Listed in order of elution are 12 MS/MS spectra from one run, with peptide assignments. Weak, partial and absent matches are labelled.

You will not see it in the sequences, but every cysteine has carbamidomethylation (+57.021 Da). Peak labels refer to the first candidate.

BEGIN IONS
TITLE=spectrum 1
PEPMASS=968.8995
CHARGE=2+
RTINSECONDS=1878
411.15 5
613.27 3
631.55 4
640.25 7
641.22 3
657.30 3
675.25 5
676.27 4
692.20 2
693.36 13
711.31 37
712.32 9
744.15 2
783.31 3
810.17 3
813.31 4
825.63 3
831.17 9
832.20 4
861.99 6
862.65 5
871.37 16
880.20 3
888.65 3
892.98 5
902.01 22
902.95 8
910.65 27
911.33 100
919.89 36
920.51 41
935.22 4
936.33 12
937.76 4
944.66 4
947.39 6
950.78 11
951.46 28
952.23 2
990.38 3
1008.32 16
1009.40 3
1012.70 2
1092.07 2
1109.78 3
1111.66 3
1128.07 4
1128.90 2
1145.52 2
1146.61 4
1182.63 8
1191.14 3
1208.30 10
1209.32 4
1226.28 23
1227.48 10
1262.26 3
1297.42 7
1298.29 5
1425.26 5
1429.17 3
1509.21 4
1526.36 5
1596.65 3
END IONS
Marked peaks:
640.25  y5+
711.31  y6+
810.17  y7+
911.33  y8+
675.25  b6+
1226.28  b11+
1297.42  b12+
613.27  y6-H3PO4+
693.36  y6-H2O+
813.31  y8-H3PO4+
910.65  y9-H3PO4+
990.38  y9-H2O+
783.31  y14-H3PO4++
657.30  b6-H2O+
744.15  b7-H2O+
831.17  b8-H3PO4+
1208.30  b11-H2O+
1008.32  y9+ or b9-H2O+
919.89  precursor-H3PO4++
641.22  y5+ isotope
832.20  b8-H3PO4+ isotope
1209.32  b11-H2O+ isotope
1227.48  b11+ isotope
1298.29  b12+ isotope
Likeliest peptide: AAMHTYSS(ph)PTVATQS(ph)PK, 65%; or AAMHTYSS(ph)PTVAT(ph)QSPK, 20%; or AAMHTYS(ph)SPTVATQS(ph)PK, 10%
The doubt is over which residue is modified.
Taxon: Mus musculus

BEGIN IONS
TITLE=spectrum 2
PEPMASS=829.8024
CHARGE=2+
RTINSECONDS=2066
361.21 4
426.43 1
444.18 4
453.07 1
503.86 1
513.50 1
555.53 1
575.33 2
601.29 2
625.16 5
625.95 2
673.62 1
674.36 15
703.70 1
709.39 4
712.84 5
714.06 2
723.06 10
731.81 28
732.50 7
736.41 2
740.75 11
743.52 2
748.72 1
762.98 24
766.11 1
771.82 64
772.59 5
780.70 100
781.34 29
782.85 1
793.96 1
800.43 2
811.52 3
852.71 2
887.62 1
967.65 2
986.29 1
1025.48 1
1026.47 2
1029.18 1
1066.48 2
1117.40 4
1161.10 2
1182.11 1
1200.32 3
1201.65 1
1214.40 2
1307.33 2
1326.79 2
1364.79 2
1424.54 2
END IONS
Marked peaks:
625.16  y10-H3PO4++
674.36  y10++ or y5-H2O+
780.70  precursor-H3PO4++
Likeliest peptide: GSS(ph)FQS(ph)GRDDTWR, 35%; or GSS(ph)FQSGRDDT(ph)WR, 25%; or GS(ph)SFQSGRDDT(ph)WR, 15%; or GS(ph)SFQS(ph)GRDDTWR, 10%
The doubt is over which residue is modified.
Taxon: Mus musculus

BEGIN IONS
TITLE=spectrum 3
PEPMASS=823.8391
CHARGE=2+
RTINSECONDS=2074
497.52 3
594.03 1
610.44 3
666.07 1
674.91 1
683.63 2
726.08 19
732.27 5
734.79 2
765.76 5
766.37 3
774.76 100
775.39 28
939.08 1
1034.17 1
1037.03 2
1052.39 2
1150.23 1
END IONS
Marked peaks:
497.52  y4+
610.44  y5+
1150.23  b9+
1052.39  b9-H3PO4+
774.76  precursor-H3PO4++
Likeliest peptide: ISDS(ph)ES(ph)EELPKPR, 35%; or IS(ph)DS(ph)ESEELPKPR, 30%; or IS(ph)DSES(ph)EELPKPR, 20%
The doubt is over which residue is modified.
Taxon: Mus musculus

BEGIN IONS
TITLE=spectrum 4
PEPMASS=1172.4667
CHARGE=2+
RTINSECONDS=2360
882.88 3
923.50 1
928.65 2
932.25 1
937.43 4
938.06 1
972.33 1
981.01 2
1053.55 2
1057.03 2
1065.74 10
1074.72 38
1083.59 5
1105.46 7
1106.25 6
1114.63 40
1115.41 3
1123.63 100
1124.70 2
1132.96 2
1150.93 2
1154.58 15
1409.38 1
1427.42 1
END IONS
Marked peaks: no ion series assigned
Likeliest peptide: not identified

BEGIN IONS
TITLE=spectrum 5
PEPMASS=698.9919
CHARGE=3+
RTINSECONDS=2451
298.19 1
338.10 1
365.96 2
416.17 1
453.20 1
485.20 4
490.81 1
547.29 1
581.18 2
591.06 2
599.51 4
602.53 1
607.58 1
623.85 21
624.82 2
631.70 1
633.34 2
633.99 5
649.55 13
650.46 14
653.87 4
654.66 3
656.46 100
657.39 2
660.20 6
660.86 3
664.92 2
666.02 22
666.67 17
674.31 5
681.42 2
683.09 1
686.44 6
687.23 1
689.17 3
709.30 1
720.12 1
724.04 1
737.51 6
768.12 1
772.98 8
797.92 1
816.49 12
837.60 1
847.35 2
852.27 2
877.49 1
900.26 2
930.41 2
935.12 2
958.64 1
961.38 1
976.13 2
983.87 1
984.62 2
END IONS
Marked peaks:
653.87  y12++
772.98  y14++
816.49  y15++
656.46  y18+++
623.85  y18-H3PO4+++ or y17+++
666.67  precursor-H3PO4+++
Likeliest peptide: GAPS(ph)ASAS(ph)PTEAGPLRPQIK, 80%; or GAPSAS(ph)AS(ph)PTEAGPLRPQIK, 5%
The doubt is over which residue is modified.
Taxon: Mus musculus

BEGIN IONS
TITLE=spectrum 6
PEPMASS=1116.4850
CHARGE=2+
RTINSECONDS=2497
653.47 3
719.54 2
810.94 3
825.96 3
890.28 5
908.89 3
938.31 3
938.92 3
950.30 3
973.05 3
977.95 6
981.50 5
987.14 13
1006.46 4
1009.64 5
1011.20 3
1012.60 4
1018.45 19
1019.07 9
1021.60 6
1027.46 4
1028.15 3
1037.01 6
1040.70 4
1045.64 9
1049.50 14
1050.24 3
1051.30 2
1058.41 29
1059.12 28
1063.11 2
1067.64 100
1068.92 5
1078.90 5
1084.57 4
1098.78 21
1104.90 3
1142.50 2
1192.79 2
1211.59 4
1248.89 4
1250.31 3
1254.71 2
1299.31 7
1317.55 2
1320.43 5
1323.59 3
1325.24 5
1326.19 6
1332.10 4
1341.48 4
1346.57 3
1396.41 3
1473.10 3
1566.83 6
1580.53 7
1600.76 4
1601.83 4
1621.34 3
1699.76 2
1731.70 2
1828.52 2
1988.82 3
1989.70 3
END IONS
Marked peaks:
1027.46  y8+
1396.41  y12+
1580.53  y14+
987.14  y17++
1320.43  b13+
1699.76  b16+
1828.52  b17+
1988.82  b18+
981.50  y18-H3PO4++
890.28  b9-NH3+
950.30  a10+
1067.64  precursor-H3PO4++
1989.70  b18+ isotope
Likeliest peptide: ATSPKS(ph)PSAALNDS(ph)LVECPK, 85%; or ATS(ph)PKSPSAALNDS(ph)LVECPK, 10%
The doubt is over which residue is modified.
PTMs: phosphorylation on S6 and phosphorylation on S14
Molecular formula: C87H148N24O38P2S
Precursor error: -1.2 ppm
Taxon: Mus musculus
Residues the ladder does not order: A1-S3, P4-S6, P7-S8, A9-N12, S14-V16, P19-K20

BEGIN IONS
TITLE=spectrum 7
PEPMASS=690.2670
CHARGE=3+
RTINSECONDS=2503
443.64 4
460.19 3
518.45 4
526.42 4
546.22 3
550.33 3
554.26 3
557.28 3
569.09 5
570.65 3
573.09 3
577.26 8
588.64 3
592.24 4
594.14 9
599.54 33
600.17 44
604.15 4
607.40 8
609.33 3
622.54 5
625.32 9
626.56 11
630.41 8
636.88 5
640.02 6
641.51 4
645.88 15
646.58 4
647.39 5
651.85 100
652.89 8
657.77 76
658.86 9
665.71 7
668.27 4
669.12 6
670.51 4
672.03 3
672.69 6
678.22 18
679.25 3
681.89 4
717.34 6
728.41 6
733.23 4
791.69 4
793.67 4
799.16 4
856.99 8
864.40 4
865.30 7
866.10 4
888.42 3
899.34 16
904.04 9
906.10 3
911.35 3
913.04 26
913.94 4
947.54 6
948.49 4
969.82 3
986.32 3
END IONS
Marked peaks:
526.42  y4+
728.41  y6+
678.22  b7-H3PO4+
899.34  b17-H3PO4++ or y16-H3PO4++
657.77  precursor-H3PO4+++
679.25  b7-H3PO4+ isotope
Likeliest peptide: SSS(ph)M(ox)SSIDLVS(ph)ASDDVHR, 10%; or SSS(ph)M(ox)S(ph)SIDLVSASDDVHR, 10%; or SSS(ph)M(ox)SS(ph)IDLVSASDDVHR, 10%; or S(ph)SSM(ox)S(ph)SIDLVSASDDVHR, 10%
The doubt is over which residue is modified.

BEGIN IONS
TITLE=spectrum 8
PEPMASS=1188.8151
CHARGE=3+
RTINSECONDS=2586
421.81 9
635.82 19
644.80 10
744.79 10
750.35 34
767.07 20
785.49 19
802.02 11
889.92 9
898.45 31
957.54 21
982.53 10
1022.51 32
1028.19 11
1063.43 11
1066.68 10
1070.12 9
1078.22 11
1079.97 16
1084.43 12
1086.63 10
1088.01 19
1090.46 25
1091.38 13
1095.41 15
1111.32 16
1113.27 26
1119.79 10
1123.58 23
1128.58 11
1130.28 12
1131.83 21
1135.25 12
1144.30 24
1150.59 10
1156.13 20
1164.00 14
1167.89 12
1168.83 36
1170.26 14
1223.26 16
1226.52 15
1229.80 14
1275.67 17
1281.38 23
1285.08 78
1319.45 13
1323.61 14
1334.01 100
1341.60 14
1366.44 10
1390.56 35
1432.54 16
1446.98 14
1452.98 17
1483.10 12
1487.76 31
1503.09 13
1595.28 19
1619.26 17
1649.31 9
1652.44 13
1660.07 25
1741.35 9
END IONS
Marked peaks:
421.81  y8++
957.54  y9+
1086.63  y10+
644.80  y12++
802.02  y15++
1168.83  y21++
1226.52  y22++
1334.01  y24++
1446.98  y26++
898.45  b8+
1652.44  b30++
1028.19  y19-H3PO4++
1285.08  y24-H3PO4++
785.49  y7+ or b7+
1341.60  b25-H3PO4++ or y25-H3PO4++
1390.56  y25++ or b25++
Likeliest peptide: DLQGEEIISQDPSS(ph)S(ph)ESNAEDSEDGVTSHVSR, 25%; or DLQGEEIISQDPSSS(ph)ES(ph)NAEDSEDGVTSHVSR, 20%; or DLQGEEIISQDPSS(ph)SES(ph)NAEDSEDGVTSHVSR, 15%; or DLQGEEIISQDPS(ph)SS(ph)ESNAEDSEDGVTSHVSR, 10%
The doubt is over which residue is modified.

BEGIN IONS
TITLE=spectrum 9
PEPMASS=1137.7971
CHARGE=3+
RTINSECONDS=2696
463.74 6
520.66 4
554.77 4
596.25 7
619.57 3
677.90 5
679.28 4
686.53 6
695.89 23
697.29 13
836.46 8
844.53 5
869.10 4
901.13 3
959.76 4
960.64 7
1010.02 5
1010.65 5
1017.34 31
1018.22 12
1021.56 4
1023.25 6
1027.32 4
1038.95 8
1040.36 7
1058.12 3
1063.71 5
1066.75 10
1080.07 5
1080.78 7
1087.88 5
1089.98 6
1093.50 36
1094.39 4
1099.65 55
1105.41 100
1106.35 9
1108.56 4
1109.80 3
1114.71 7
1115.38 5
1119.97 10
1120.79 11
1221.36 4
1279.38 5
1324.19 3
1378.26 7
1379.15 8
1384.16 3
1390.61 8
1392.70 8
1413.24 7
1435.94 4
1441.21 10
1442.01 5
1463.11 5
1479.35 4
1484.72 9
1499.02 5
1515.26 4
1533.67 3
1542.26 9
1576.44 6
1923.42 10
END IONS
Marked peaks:
596.25  y5+
697.29  y6+
1390.61  y13+
695.89  y13++
1017.34  y18++
1066.75  y19++
1441.21  y26++
1484.72  y27++
1279.38  b12+
1479.35  b14+
1021.56  y10-H2O+
1108.56  y11-H3PO4+
554.77  y11-H3PO4++
844.53  y16-H3PO4++
1105.41  precursor-H3PO4+++
Likeliest peptide: LSENSGDENMSDVTFDS(ph)LPSS(ph)PSSATPHSQK, 45%; or LSENSGDENMSDVT(ph)FDSLPSS(ph)PSSATPHSQK, 15%; or LSENSGDENMSDVTFDS(ph)LPSSPS(ph)SATPHSQK, 10%
The doubt is over which residue is modified.

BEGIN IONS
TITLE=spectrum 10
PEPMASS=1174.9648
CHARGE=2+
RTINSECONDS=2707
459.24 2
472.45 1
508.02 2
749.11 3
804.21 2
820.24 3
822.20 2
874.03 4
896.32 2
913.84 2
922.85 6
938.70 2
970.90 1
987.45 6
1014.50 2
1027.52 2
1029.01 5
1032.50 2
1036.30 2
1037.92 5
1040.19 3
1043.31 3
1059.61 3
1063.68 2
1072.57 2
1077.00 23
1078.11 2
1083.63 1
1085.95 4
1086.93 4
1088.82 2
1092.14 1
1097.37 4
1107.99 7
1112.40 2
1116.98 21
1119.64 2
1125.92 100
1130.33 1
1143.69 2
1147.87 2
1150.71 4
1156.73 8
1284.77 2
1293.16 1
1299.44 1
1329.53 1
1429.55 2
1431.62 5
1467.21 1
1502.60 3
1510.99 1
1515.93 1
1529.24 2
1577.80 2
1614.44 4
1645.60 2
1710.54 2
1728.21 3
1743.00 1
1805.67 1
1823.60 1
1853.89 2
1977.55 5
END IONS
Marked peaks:
508.02  y5+
749.11  y7+
820.24  y8+
1614.44  y14+
1977.55  y17+
1036.30  b17++
1086.93  b18++
1032.50  y10-H2O+
804.21  b7-H3PO4+
922.85  b16-H3PO4++
987.45  b17-H3PO4++
1037.92  b18-H3PO4++
874.03  a7+
1125.92  precursor-H3PO4++
Likeliest peptide: FSHSYLS(ph)DS(ph)DTEAKLTETSA, 45%; or FSHSYLSDS(ph)DT(ph)EAKLTETSA, 25%; or FSHSYLS(ph)DSDT(ph)EAKLTETSA, 5%
The doubt is over which residue is modified.

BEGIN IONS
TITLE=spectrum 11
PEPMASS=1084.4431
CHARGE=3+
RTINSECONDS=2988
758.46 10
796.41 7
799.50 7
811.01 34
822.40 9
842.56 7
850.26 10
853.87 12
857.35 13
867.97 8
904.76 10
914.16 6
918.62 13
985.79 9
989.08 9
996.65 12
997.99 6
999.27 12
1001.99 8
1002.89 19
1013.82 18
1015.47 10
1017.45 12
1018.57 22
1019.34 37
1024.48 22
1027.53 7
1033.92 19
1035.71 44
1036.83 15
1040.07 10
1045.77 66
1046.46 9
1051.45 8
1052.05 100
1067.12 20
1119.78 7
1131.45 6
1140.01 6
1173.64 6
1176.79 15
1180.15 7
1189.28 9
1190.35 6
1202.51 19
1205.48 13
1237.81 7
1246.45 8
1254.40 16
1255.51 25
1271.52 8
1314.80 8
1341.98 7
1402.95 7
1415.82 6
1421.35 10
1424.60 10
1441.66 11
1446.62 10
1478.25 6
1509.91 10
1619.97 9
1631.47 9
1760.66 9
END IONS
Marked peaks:
857.35  y6+
1424.60  y11+
811.01  y13++
1131.45  y19++
1205.48  b10+
1254.40  b22++
1402.95  b24++
1035.71  b26+++
1018.57  y18-H3PO4++
1140.01  y20-H3PO4++
1180.15  y20-H2O++
1446.62  b25-H3PO4++
1052.05  precursor-H3PO4+++
Likeliest peptide: YKDS(ph)TSLDQSPTDIPVHEDDALS(ph)EWNE, 35%; or YKDSTS(ph)LDQSPTDIPVHEDDALS(ph)EWNE, 20%; or YKDST(ph)SLDQSPTDIPVHEDDALS(ph)EWNE, 15%; or Y(ph)KDSTSLDQSPTDIPVHEDDALS(ph)EWNE, 5%
The doubt is over which residue is modified.

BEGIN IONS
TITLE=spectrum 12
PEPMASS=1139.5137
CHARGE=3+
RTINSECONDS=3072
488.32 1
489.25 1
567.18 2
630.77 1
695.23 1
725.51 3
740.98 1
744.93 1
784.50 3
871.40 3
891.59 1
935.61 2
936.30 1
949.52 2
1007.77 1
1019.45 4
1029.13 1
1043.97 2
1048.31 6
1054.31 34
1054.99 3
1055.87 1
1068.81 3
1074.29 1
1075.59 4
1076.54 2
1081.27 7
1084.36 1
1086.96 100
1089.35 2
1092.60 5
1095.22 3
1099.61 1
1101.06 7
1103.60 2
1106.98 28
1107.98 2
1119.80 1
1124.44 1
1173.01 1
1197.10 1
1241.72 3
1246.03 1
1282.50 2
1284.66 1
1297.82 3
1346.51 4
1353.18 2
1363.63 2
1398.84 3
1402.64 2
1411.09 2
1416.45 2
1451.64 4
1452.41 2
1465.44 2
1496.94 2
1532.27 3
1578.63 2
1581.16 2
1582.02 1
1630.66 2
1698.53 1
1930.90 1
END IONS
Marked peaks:
784.50  y7+
871.40  y8+
1075.59  y10+
1346.51  y24++
725.51  b8+
1092.60  y20-H3PO4++
1297.82  y24-H3PO4++
1532.27  y29-H3PO4++
1054.31  y30-H3PO4+++ or y29+++
1086.96  y30+++ or b21-H3PO4++
1106.98  precursor-H3PO4+++
1076.54  y10+ isotope
Likeliest peptide: SAPPAGDEPLAETES(ph)ES(ph)EAELAGFSPVVDVKK, 30%; or SAPPAGDEPLAET(ph)ES(ph)ESEAELAGFSPVVDVKK, 20%; or SAPPAGDEPLAET(ph)ESES(ph)EAELAGFSPVVDVKK, 20%; or SAPPAGDEPLAETESES(ph)EAELAGFS(ph)PVVDVKK, 10%
The doubt is over which residue is modified.

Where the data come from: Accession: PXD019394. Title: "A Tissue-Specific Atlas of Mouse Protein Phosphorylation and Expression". Material from Mus musculus was analysed. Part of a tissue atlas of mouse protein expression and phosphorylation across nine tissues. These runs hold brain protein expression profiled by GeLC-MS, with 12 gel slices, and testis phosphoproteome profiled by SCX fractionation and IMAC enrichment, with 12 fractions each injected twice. Conditions of this sample: run type: fraction series; material: testis; extract: phosphopeptides, SCX-IMAC enrichment; fraction: 5. Proteins were proteolysed with trypsin. Fragment spectra were generated by CID and measured on LTQ Orbitrap. Fragments were measured at unit resolution, so match them within 0.5 m/z.